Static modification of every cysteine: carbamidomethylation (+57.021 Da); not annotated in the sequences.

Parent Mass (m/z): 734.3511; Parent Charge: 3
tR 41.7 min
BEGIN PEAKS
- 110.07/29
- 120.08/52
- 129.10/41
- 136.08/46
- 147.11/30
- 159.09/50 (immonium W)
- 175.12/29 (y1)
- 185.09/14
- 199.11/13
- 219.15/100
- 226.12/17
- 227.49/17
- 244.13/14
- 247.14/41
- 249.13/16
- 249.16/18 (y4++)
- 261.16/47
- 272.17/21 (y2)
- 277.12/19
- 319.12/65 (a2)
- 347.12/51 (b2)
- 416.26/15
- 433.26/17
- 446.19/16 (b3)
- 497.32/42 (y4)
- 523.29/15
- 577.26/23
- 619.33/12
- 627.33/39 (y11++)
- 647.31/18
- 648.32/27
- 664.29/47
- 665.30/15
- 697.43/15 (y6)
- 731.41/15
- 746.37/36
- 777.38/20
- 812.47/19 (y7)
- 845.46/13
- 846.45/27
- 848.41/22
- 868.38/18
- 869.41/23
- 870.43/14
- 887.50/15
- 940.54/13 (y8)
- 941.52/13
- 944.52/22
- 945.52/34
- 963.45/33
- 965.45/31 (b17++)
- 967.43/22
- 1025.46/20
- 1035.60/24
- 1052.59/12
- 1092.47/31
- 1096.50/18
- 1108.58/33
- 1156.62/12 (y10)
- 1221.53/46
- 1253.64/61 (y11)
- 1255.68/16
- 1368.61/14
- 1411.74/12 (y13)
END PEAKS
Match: CWVTGWGTPSEQDSLPKPR
Chance of being right: 99%
PTMs: only the fixed ones | Elemental formula: C97H145N27O30S | Mass error: -2.6 ppm | Explained intensity: 29% | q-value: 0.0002 | Organism: Bos taurus
Further peaks fit a co-eluting peptide: VFEEDALSWEDK, 2+, precursor 734.33. Ions: y1 147.11, b2 247.14, y6 777.38, y7 848.41, y8 963.45, y10 1221.53

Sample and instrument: The sample comes from Bos taurus. Sample conditions: strain: Holstein; material: rumen epithelium. Protease for the digest: trypsin. Instrument: Q Exactive HF (fragmentation by HCD).